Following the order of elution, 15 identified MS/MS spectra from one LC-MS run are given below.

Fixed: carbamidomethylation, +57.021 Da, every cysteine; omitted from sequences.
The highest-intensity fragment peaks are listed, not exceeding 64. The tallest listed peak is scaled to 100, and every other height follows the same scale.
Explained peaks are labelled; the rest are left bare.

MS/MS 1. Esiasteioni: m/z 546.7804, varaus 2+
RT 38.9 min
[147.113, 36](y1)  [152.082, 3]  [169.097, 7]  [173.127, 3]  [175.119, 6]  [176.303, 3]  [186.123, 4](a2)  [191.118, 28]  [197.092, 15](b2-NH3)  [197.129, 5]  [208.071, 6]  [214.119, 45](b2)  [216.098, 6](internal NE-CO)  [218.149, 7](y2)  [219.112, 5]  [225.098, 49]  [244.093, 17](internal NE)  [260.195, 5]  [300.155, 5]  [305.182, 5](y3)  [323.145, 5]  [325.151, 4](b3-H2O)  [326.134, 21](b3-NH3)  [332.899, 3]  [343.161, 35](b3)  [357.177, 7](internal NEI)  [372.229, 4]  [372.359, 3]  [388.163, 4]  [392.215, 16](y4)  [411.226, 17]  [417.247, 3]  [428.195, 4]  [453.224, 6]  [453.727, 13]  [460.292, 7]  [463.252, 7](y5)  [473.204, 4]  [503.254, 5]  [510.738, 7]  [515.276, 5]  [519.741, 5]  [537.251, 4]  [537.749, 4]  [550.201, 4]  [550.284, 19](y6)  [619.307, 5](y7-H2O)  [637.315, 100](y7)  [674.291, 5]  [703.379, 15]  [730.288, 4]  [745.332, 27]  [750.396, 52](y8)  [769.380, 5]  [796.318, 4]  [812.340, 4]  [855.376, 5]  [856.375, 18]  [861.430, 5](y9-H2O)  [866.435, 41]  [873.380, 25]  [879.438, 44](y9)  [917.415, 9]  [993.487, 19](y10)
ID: VNEISSASSAK
How sure: 99%
Share of listed intensity explained: 54%
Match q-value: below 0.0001
Protein's organism: Bdellovibrio bacteriovorus
Neutral mass: 1091.546 Da

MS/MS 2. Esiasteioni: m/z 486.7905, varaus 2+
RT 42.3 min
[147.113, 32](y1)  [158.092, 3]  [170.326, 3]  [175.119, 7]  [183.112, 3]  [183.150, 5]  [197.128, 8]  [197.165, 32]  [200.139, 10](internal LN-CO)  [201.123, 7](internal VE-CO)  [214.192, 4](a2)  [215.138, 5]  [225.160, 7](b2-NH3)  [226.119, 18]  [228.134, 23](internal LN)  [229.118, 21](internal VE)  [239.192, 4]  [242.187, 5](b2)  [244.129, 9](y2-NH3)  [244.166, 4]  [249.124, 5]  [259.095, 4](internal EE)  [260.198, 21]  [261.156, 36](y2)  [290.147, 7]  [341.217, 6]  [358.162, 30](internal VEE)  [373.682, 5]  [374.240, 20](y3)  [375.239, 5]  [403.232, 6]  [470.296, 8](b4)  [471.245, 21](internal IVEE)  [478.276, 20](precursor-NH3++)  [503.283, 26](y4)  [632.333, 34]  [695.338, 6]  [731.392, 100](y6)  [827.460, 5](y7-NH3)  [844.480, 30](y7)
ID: KIVEELNK
How sure: 99%
Share of listed intensity explained: 69%
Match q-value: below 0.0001
Protein's organism: Bdellovibrio bacteriovorus
Neutral mass: 971.566 Da

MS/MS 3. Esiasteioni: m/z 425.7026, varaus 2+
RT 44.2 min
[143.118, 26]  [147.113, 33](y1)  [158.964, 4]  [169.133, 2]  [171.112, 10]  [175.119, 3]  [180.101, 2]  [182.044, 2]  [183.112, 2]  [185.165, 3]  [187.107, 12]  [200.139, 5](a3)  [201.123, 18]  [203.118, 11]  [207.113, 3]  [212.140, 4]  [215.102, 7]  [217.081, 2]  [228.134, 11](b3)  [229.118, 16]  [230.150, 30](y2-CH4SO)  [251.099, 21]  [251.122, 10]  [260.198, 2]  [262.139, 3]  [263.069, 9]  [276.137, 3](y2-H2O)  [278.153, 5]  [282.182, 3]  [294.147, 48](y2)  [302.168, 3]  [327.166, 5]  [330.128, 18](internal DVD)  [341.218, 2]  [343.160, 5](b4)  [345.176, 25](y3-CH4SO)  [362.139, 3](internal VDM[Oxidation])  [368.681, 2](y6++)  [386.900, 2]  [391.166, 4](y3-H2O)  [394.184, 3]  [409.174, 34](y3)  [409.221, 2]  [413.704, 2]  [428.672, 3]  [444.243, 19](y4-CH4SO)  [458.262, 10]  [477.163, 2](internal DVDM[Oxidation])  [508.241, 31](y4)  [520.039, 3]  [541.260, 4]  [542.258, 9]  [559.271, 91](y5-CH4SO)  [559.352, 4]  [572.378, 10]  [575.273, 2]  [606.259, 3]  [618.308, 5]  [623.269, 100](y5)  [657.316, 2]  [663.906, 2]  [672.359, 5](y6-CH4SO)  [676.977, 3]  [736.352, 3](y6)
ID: GGIDVDM[Oxidation]K
How sure: 99%
Share of listed intensity explained: 65%
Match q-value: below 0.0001
Protein's organism: Bdellovibrio bacteriovorus
Neutral mass: 849.391 Da

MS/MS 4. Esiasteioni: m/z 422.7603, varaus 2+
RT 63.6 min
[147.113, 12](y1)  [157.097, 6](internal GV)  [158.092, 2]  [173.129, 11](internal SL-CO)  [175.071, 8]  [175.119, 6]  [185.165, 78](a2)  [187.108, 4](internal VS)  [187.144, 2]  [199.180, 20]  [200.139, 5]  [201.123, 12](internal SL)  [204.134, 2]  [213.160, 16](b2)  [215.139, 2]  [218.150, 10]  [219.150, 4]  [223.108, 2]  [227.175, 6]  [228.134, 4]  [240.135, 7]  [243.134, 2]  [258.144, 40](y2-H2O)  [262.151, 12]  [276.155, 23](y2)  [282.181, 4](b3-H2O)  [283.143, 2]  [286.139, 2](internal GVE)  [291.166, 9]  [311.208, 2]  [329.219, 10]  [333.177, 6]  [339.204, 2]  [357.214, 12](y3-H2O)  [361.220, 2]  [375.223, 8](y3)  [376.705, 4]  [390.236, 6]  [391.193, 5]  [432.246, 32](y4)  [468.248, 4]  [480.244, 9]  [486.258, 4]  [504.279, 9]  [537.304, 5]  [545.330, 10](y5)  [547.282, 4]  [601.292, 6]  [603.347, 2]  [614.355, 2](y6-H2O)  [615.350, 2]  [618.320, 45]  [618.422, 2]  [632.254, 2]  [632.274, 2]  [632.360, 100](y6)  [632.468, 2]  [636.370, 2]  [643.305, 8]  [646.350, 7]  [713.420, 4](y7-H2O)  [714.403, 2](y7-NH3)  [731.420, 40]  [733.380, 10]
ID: IVSLGVEK
How sure: 99%
Share of listed intensity explained: 55%
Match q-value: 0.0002
Protein's organism: Bdellovibrio bacteriovorus
Neutral mass: 843.506 Da
Probably co-isolated: SKVDTVVFVSGK, charge 3, m/z 422.57; its peaks: y2 204.134, y3 291.166, y4 390.236, y5 537.304, y6 636.370

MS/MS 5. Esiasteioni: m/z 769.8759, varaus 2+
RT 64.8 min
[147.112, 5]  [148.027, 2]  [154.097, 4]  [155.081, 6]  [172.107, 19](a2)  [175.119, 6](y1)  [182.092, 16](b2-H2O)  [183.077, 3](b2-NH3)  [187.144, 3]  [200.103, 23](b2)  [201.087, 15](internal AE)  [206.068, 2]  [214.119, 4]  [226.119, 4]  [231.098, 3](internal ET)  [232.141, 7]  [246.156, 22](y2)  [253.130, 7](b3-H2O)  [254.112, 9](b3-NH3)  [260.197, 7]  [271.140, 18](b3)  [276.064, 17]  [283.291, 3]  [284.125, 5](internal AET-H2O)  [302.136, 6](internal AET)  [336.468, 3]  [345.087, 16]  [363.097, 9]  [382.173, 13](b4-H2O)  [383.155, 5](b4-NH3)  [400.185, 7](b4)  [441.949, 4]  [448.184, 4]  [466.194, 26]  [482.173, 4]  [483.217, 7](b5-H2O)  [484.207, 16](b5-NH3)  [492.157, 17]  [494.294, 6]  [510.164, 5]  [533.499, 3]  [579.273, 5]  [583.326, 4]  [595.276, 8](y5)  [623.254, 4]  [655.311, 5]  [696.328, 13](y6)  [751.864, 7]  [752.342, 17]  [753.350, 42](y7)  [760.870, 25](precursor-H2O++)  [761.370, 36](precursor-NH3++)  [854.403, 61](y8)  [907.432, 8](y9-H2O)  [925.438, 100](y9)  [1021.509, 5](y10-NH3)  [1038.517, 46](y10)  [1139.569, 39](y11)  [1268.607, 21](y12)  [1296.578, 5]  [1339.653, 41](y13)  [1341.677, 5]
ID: QAAETLATGTGYEAR
How sure: 99%
Share of listed intensity explained: 75%
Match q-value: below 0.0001
Protein's organism: Bdellovibrio bacteriovorus
Neutral mass: 1537.737 Da

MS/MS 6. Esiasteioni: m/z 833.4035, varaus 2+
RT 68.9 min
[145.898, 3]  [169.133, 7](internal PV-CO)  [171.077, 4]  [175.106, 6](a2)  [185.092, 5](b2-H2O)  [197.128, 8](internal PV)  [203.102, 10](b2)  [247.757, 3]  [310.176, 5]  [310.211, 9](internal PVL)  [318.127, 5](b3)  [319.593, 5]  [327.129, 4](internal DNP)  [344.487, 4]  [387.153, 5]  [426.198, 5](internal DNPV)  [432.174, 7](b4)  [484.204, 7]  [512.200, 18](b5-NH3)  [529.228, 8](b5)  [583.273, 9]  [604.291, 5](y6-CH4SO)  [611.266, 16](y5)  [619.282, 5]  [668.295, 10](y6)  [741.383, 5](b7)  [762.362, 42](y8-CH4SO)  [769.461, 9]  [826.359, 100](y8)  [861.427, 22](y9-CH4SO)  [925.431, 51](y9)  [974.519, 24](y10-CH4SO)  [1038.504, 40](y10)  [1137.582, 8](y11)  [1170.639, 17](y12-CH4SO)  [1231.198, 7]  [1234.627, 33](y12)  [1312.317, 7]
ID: TTDNPVLVGTGM[Oxidation]ESTK
How sure: 99%
Share of listed intensity explained: 86%
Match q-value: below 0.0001
Protein's organism: Bdellovibrio bacteriovorus
Neutral mass: 1664.792 Da

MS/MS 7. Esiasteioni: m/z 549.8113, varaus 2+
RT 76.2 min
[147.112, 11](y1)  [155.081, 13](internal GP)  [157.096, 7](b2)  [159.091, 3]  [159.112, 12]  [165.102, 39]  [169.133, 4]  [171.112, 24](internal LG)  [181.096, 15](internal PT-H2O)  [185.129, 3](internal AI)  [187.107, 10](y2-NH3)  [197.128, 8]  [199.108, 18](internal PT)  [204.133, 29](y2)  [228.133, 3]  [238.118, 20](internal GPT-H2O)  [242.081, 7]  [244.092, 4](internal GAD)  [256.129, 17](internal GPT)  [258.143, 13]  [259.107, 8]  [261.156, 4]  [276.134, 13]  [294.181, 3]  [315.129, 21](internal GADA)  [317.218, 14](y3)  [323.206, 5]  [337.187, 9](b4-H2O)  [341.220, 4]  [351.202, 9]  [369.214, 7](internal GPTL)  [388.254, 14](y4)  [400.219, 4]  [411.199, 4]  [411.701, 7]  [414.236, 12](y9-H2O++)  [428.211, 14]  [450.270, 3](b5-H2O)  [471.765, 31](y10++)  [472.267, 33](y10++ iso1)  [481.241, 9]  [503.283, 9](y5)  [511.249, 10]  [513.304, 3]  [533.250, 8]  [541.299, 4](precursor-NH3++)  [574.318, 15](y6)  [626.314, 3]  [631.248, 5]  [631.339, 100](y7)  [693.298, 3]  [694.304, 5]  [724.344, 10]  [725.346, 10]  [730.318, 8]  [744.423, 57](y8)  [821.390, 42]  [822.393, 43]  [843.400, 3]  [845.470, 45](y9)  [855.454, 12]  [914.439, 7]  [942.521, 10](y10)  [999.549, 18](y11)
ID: VGPTLGADAIGK
How sure: 99%
Share of listed intensity explained: 62%
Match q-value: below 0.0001
Protein's organism: Bdellovibrio bacteriovorus
Neutral mass: 1097.608 Da

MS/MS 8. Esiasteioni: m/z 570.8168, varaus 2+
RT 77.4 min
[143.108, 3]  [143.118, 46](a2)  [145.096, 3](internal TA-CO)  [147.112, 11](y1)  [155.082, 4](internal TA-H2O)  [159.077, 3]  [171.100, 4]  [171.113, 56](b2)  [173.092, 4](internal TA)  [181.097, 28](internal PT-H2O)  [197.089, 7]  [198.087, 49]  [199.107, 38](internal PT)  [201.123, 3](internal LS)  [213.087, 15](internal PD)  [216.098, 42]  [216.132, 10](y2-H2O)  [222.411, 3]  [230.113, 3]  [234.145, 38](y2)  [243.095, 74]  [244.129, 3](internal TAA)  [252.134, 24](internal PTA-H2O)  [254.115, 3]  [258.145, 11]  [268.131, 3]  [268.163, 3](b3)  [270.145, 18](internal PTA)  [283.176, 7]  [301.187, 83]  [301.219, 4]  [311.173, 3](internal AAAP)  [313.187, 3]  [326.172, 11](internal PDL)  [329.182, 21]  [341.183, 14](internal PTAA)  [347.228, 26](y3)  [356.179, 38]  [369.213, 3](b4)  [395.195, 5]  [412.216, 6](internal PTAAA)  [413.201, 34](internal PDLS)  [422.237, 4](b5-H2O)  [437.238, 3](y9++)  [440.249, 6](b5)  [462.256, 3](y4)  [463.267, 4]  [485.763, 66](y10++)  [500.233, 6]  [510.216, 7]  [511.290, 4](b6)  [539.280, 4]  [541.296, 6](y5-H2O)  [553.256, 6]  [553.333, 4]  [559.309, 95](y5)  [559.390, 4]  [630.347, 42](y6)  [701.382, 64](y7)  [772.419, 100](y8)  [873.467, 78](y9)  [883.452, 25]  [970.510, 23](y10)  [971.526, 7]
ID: GLPTAAAPDLSK
How sure: 99%
Share of listed intensity explained: 68%
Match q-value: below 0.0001
Protein's organism: Bdellovibrio bacteriovorus
Neutral mass: 1139.619 Da

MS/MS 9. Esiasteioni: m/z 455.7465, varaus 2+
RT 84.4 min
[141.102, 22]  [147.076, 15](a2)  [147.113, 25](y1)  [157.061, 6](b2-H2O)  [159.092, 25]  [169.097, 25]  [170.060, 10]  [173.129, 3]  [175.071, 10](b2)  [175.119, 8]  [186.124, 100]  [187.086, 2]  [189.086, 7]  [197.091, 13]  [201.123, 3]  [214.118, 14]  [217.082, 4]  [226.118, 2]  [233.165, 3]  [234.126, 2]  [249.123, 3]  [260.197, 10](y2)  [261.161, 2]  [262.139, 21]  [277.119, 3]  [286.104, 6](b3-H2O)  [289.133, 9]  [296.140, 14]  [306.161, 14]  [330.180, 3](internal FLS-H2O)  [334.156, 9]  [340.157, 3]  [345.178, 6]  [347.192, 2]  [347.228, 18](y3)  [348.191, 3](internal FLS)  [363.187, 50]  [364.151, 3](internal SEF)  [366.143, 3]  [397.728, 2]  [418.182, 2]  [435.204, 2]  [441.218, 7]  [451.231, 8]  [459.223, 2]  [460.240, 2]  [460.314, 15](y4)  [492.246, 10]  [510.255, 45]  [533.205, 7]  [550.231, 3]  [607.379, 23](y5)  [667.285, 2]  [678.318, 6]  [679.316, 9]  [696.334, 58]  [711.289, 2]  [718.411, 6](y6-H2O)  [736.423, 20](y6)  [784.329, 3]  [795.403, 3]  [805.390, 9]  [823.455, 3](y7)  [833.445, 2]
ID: SSEFLSLK
How sure: 99%
Share of listed intensity explained: 23%
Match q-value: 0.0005
Protein's organism: Bdellovibrio bacteriovorus
Neutral mass: 909.478 Da
Probably co-isolated: NVWFTDK, charge 2, m/z 455.23; its peaks: b2 214.118, y2 262.139, y3 363.187, y4 510.255, y5 696.334, y6 795.403

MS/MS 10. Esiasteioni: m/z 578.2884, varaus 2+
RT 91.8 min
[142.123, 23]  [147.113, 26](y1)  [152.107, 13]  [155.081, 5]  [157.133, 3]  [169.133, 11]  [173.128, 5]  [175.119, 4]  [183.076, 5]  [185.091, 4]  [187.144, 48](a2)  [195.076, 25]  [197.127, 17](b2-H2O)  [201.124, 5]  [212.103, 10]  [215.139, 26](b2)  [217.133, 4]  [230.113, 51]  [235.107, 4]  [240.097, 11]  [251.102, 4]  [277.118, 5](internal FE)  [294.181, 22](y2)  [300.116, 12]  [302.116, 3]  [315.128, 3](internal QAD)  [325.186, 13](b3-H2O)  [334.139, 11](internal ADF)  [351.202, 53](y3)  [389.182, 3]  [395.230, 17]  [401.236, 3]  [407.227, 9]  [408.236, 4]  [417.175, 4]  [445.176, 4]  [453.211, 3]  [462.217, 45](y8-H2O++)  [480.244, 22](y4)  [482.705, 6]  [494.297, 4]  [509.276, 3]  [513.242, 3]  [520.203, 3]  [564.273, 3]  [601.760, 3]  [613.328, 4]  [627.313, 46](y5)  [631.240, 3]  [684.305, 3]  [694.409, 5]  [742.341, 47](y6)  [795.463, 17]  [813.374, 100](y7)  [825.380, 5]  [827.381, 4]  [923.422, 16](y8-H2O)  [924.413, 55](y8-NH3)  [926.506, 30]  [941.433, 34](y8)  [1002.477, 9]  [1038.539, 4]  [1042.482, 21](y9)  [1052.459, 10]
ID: LTQADFEGFK
How sure: 99%
Share of listed intensity explained: 62%
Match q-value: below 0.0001
Protein's organism: Bdellovibrio bacteriovorus
Neutral mass: 1154.562 Da
Probably co-isolated: TQMTSIVTFK, charge 2, m/z 578.31; its peaks: b2 230.113, y3 395.230, y4 494.297, y6 694.409, y7 795.463, y8 926.506

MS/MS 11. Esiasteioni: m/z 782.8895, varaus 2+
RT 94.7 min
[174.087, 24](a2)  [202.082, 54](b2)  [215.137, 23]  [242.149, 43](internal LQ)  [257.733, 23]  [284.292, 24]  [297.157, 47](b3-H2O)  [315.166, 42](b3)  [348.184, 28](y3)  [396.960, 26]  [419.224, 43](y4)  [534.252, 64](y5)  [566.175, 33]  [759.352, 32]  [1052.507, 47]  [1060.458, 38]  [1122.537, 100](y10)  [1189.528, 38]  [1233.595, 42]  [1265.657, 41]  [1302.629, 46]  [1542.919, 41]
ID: NSLQAEFQLDANSK
How sure: 90%
Share of listed intensity explained: 50%
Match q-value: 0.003
Protein's organism: Bdellovibrio bacteriovorus
Neutral mass: 1563.764 Da

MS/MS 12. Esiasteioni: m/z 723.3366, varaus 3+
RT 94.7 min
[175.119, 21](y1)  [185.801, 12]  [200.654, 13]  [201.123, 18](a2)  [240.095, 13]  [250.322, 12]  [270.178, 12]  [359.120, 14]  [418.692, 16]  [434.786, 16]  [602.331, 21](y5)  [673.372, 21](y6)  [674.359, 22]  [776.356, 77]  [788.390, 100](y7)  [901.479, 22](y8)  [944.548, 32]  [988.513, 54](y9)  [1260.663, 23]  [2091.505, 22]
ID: EVAM[Oxidation]GNVGYQDSLDANEAIR
How sure: 90%
Share of listed intensity explained: 48%
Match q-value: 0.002
Protein's organism: Bdellovibrio bacteriovorus
Neutral mass: 2166.988 Da

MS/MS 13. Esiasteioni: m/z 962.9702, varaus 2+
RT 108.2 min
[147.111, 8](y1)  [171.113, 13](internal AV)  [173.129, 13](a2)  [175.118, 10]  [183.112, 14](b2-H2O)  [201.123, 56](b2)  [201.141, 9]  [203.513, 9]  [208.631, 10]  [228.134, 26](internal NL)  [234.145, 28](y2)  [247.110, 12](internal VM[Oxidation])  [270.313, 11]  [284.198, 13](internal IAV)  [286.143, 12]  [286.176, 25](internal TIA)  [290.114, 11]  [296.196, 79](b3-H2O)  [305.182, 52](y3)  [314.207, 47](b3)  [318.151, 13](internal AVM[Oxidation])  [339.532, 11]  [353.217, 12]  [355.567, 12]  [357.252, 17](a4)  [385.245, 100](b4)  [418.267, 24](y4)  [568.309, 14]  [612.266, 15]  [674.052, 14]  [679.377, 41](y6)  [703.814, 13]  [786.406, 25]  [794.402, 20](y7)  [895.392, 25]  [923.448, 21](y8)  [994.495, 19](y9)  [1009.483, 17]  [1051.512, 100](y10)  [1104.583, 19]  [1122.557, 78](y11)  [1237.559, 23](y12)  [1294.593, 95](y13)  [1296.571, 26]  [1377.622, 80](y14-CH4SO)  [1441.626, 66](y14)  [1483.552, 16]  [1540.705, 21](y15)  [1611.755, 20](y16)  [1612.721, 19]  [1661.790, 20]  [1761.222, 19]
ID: VTIAVM[Oxidation]GDAGAEDFNLASK
How sure: 99%
Share of listed intensity explained: 76%
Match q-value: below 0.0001
Protein's organism: Bdellovibrio bacteriovorus
Neutral mass: 1923.926 Da

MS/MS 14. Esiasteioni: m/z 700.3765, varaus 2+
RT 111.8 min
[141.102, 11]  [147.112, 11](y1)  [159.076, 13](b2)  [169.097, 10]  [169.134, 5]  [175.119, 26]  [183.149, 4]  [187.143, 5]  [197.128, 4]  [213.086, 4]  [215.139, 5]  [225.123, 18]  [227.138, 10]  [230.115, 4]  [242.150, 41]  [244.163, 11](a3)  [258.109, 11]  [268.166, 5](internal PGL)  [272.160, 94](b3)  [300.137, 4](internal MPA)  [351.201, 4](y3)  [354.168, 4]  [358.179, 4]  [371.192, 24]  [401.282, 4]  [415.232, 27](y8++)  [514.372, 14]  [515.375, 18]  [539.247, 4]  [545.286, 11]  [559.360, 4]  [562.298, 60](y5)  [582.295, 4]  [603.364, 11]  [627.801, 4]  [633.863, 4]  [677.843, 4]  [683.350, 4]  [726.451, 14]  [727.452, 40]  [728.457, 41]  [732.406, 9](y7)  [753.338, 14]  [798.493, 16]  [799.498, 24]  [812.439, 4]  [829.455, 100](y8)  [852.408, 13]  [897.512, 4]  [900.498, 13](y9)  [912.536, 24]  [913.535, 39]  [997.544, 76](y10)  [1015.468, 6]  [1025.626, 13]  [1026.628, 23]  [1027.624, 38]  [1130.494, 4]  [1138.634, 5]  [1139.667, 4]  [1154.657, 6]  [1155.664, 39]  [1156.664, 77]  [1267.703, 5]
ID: TGLMPAPGLPNGFK
How sure: 99%
Share of listed intensity explained: 37%
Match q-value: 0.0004
Protein's organism: Bdellovibrio bacteriovorus
Neutral mass: 1398.738 Da

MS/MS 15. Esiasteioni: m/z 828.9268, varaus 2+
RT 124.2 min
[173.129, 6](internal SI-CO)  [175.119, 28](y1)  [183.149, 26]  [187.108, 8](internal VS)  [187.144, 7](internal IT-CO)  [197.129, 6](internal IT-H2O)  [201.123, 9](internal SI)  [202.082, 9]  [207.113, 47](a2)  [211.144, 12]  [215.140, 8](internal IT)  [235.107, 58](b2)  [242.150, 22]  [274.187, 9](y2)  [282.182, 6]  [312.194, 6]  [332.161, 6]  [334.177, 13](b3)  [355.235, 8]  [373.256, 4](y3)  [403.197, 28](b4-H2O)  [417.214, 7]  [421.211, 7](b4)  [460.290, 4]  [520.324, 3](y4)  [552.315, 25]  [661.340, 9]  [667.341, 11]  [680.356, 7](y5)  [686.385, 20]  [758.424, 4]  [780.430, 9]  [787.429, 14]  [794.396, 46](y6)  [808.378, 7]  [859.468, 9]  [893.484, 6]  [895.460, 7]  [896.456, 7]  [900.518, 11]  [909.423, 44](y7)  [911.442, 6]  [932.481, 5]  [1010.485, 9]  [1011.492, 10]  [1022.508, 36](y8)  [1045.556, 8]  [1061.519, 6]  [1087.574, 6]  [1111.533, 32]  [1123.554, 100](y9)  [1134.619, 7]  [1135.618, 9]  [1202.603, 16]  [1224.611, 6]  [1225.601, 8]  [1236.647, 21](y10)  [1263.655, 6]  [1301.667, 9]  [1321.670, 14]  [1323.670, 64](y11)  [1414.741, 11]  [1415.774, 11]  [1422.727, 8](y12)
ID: AYVSITLDNCFVVR
How sure: 99%
Share of listed intensity explained: 57%
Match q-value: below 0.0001
Protein's organism: Bdellovibrio bacteriovorus
Neutral mass: 1655.839 Da
Probably co-isolated: IQLVDEVNTVIQER, charge 2, m/z 828.45; its peaks: b2 242.150, b3 355.235, y7 859.468, y9 1087.574, y10 1202.603, y11 1301.667

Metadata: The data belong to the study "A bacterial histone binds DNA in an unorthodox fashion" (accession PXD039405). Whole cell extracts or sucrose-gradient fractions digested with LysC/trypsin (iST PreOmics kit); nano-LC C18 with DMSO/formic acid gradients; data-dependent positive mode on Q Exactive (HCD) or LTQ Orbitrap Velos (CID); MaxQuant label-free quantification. Sample conditions: organism: Bdellovibrio bacteriovorus; material: cells; extract: whole cell extract; method: Q Exactive, HCD, 120 min gradient. Protease: trypsin. Fragmented by HCD.